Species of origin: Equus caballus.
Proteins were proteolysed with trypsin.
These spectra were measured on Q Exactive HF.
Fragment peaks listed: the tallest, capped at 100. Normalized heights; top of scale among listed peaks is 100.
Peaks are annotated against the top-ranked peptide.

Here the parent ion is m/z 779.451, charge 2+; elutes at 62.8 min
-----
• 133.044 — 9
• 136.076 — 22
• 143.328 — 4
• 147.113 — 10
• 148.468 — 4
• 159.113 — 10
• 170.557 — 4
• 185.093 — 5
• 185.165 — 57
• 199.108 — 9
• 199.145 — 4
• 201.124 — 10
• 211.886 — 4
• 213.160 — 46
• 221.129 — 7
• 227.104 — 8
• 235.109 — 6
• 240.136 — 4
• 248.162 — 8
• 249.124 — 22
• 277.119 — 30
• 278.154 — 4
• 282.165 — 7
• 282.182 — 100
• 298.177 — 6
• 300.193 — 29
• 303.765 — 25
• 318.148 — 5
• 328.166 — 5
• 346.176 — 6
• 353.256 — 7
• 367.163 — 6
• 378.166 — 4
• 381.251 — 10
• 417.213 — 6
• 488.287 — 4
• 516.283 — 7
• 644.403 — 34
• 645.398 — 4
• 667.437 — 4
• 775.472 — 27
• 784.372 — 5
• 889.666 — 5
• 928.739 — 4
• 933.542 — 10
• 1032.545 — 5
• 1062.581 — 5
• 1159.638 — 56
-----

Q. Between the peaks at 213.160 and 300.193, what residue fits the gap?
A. Gap: 87.033 | Match: serine (S) | Residue mass: 87.032

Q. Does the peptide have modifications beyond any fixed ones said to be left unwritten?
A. No, none to report.

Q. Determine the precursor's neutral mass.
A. Mass (neutral) 1556.887 Da, computed as (m/z − 1.00728) × 2.

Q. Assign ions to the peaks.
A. 147.113 [y1] | 185.165 [a2] | 199.108 [int(TP)] | 201.124 [int(LS)] | 213.160 [b2] | 221.129 [int(FT-CO)] | 227.104 [int(PE)] | 249.124 [int(FT)] | 282.182 [b3-H2O] | 300.193 [b3] | 328.166 [int(TPF-H2O)] | 346.176 [int(TPF)] | 381.251 [b4-H2O] | 417.213 [int(PFTA)] | 516.283 [int(PFTAV)] | 775.472 [y7] | 933.542 [y9] | 1062.581 [y10] | 1159.638 [y11]

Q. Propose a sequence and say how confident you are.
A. VLSVPEGTPFTAVLK
Confidence: high, 99%
Close rivals: none found

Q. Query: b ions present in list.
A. b2 and b3.